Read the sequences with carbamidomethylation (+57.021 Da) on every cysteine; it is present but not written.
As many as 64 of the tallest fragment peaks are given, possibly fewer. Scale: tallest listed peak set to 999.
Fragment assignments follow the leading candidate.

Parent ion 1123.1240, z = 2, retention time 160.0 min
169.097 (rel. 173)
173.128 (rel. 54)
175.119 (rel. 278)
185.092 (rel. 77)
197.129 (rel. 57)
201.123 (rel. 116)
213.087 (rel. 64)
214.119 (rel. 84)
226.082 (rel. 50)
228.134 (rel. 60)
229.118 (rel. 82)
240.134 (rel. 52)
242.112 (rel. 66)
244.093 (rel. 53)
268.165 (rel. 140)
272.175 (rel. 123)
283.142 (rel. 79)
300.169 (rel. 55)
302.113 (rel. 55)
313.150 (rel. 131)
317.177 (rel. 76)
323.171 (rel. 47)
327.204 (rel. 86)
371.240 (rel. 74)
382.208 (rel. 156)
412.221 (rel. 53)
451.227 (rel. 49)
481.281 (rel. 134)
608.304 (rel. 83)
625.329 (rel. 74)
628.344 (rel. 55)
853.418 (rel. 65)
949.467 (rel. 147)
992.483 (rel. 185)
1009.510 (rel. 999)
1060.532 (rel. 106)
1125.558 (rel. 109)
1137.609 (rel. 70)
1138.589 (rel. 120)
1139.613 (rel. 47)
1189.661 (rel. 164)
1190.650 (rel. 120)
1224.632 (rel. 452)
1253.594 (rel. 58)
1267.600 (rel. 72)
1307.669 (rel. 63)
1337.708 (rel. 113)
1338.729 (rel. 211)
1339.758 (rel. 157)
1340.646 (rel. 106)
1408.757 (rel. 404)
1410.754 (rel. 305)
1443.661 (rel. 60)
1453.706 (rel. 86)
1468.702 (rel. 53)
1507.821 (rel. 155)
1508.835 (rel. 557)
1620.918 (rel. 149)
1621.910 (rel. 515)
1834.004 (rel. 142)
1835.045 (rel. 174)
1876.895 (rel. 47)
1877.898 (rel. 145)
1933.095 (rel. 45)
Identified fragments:
  175.119 y1
  214.119 a3
  242.112 b3
  268.165 PAV internal
  313.150 b4
  327.204 NVL internal
  382.208 PAVN internal
  412.221 b5
  608.304 b7-NH3
  625.329 b7
  992.483 y9-NH3
  1009.510 y9
  1137.609 y10
  1224.632 y11
  1337.708 y12
  1408.757 y13
  1507.821 y14
  1620.918 y15
  1834.004 y17
  1933.095 y18
Suggested sequence: GSPAVNVLVALSKPPYGLYSGR
ID confidence: 0.99
PTMs: none | Molecular formula: C103H165N27O29 | Precursor mass error: +3.0 ppm | Observed mass: 2244.233 Da | Order not shown by the fragments: G1-P3, N6-V7, P14-G21

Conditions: Sampled organism(s): Schistosoma mansoni. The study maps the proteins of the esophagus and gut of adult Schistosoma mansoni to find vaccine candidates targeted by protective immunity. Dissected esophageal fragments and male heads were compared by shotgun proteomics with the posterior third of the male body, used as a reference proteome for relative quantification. For digestion, trypsin was used.